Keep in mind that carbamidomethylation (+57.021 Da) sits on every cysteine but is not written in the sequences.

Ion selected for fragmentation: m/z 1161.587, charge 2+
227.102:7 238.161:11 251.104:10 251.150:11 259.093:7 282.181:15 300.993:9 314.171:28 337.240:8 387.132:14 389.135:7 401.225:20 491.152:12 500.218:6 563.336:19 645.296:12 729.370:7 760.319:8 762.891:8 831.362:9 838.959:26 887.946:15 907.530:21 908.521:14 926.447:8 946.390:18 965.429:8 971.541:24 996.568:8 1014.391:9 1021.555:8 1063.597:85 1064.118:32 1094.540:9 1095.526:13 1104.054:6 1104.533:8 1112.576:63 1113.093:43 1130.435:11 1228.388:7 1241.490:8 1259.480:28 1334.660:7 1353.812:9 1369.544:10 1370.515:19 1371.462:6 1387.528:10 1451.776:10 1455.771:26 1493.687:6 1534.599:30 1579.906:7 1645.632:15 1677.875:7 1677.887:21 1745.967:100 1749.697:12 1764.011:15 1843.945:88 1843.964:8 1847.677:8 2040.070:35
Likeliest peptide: LAPVPS[+79.9663]PEPQK[+4.0251]PAPVS[+79.9663]PESVK[+4.0251]
Conf.: probable
Modified residues: phosphorylation on S6, a SILAC label on K11, phosphorylation on S16 and a SILAC label on K21; Elemental formula: C98H154[2H]8N24O36P2; Theoretical neutral mass: 2321.1561 Da; Share of listed intensity explained: 27%; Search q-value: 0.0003; Taxon: Homo sapiens
Annotation: 1843.945 = y17-H3PO4, 1112.576 = precursor-H3PO4++, 2040.070 = y19-H3PO4, 563.336 = y5, 282.181 = b3, 645.296 = b6, 491.152 = internal PS[+79.9663]PE, 1451.776 = y13, 1094.540 = y10, 1353.812 = y13-H3PO4, 996.568 = y10-H3PO4, 337.240 = y3, 926.447 = y8, 1579.906 = y15-H3PO4, 1677.875 = y15

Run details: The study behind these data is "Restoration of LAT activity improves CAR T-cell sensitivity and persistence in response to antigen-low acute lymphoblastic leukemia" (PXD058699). The sample derives from Homo sapiens. Protein cleavage by trypsin. The spectra were recorded on Q Exactive HF-X. The peak lists were processed by MaxQuant, which moves fragments of known charge to their 1+ m/z.